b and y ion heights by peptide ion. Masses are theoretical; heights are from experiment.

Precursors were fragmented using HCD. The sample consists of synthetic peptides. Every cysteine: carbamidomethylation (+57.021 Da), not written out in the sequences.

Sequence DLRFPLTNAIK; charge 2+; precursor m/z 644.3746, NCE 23
147.1128 17 y1
229.1183 2 b2
260.1969 7 y2
331.2340 3 y3
385.2194 4 b3
479.2613 7 b8++
514.7798 22 b9++
530.3191 2 y9++
532.2878 3 b4
571.3218 3 b10++
586.8611 100 y10++
742.4246 3 b6
756.4614 3 y7
843.4723 2 b7
903.5298 2 y8
957.5153 2 b8
1028.5524 13 b9
1141.6365 12 b10

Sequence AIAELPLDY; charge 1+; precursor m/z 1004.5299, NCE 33
182.0812 5 y1
185.1284 30 b2
256.1656 38 b3
297.1081 18 y2
385.2082 76 b4
410.1922 10 y3
498.2922 6 b5
507.2449 100 y4
595.3450 5 b6
620.3290 12 y5
708.4291 1 b7

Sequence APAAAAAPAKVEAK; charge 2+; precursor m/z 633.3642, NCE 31
147.1128 12 y1
169.0972 36 b2
218.1499 28 y2
240.1343 66 b3
311.1714 77 b4
347.1925 7 y3
371.7265 2 y7++
382.2085 61 b5
407.2451 1 y8++
442.7636 3 y9++
446.2609 9 y4
453.2456 52 b6
478.2822 6 y10++
513.8007 22 y11++
524.2827 37 b7
524.7929 3 b12++
549.3193 12 y12++
560.3115 2 b13++
597.8457 74 y13++
645.3930 3 y6
692.3726 2 b9
742.4457 100 y7
813.4828 55 y8
820.4676 2 b10
884.5200 76 y9
919.5359 5 b11
955.5571 63 y10
1026.5942 32 y11
1048.5786 16 b12
1097.6313 32 y12
1119.6157 6 b13

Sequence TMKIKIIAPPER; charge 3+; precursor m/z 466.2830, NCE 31
175.1190 12 y1
201.1108 1 y3++
233.0954 9 b2
249.6372 60 y4++
285.1557 4 y5++
301.6884 1 b5++
304.1616 1 y2
341.6978 1 y6++
358.2304 8 b6++
361.1904 5 b3
401.2143 35 y3
414.7724 5 b7++
450.2910 4 b8++
462.2873 5 y8++
474.2745 12 b4
498.2671 100 y4
498.8174 1 b9++
518.8293 2 y9++
569.3042 50 y5
582.8768 16 y10++
602.3694 5 b5
648.3970 2 y11++
682.3882 20 y6
715.4535 8 b6
795.4723 5 y7
828.5375 1 b7
899.5746 3 b8
923.5673 2 y8
1036.6514 1 y9

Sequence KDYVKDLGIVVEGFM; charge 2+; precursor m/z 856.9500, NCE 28
150.0583 42 y1
244.1292 24 b2
297.1267 73 y2
354.1482 24 y3
407.1925 11 b3
460.2478 3 b8++
483.1908 49 y4
506.2609 45 b4
516.7899 13 b9++
566.3240 55 b10++
582.2592 39 y5
615.8583 40 b11++
634.3559 27 b5
680.3796 60 b12++
681.3276 23 y6
708.8903 100 b13++
735.3891 2 y13++
749.3828 17 b6
782.4245 59 b14++
794.4117 2 y7
851.4332 8 y8
862.4669 31 b7
919.4883 15 b8
964.5172 8 y9
1032.5724 65 b9
1131.6409 73 b10
1207.6392 12 y11
1230.7092 58 b11
1359.7518 14 b12
1416.7733 15 b13
1469.7709 2 y13

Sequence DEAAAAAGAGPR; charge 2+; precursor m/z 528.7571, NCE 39
175.1190 4 y1
245.0768 100 b2
272.1717 4 y2
316.1139 52 b3
329.1932 8 y3
371.2037 1 y9++
387.1510 12 b4
400.2303 5 y4
457.2518 30 y5
458.1881 3 b5
528.2889 47 y6
529.2253 1 b6
599.3260 59 y7
670.3631 74 y8
741.4002 50 y9
812.4373 34 y10

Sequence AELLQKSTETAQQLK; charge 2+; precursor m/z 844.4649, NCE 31
147.1128 12 y1
201.0870 49 b2
260.1969 18 y2
314.1711 100 b3
388.2554 13 y3
427.2551 30 b4
516.3140 8 y4
551.2930 2 b10++
555.3137 13 b5
567.3117 7 y10++
586.8115 3 b11++
587.3511 13 y5
631.3409 8 y11++
650.8408 4 b12++
683.4086 5 b6
687.8830 17 y12++
688.3988 30 y6
714.8701 5 b13++
744.4250 23 y13++
770.4407 9 b7
808.9464 1 y14++
817.4414 11 y7
871.4883 1 b8
918.4891 21 y8
1000.5309 7 b9
1005.5211 82 y9
1101.5786 5 b10
1133.6161 53 y10
1172.6157 6 b11
1261.6747 24 y11
1300.6743 7 b12
1374.7587 7 y12

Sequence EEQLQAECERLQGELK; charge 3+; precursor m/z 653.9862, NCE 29
147.1128 10 y1
259.0925 6 b2
260.1969 14 y2
387.1510 8 b3
422.2560 1 y7++
446.2609 5 y4
486.7773 3 y8++
500.2351 2 b4
566.7926 15 y9++
574.3195 1 y5
631.3139 25 y10++
666.8325 100 y11++
730.8618 83 y12++
787.4037 60 y13++
851.4330 23 y14++
915.9543 2 y15++
1132.5779 1 y9
1261.6205 1 y10
1332.6576 2 y11

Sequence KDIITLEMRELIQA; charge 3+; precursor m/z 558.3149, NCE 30
218.1135 11 y2
244.1292 5 b2
331.1976 1 y3
357.2133 5 b3
470.2973 7 b4
550.8102 3 b9++
571.3450 6 b5
615.3315 36 b10++
671.8736 100 b11++
684.4291 4 b6
728.4156 57 b12++
729.4254 7 y6
792.4449 8 b13++
813.4716 2 b7
860.4658 1 y7
989.5084 1 y8
1100.6133 1 b9
1229.6559 1 b10
1342.7399 2 b11

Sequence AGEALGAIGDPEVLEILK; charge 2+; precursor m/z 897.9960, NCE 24
129.0659 2 b2
147.1128 2 y1
258.1085 15 b3
260.1969 6 y2
329.1456 29 b4
373.2809 4 y3
442.2296 29 b5
499.2511 15 b6
502.3235 5 y4
570.2882 56 b7
613.3555 1 y11++
615.4076 6 y5
648.8741 1 y12++
677.3848 2 y13++
683.3723 37 b8
714.4760 2 y6
733.9269 10 y14++
740.3937 8 b9
769.4454 4 y15++
833.9667 1 y16++
843.5186 1 y7
855.4207 12 b10
862.4775 1 y17++
940.5714 37 y8
1055.5983 16 y9
1081.5160 1 b12
1112.6198 100 y10
1180.5845 2 b13
1225.7039 45 y11
1293.6685 2 b14
1296.7410 17 y12
1353.7625 59 y13
1422.7111 1 b15
1466.8464 8 y14
1535.7952 1 b16
1537.8835 1 y15
1648.8793 1 b17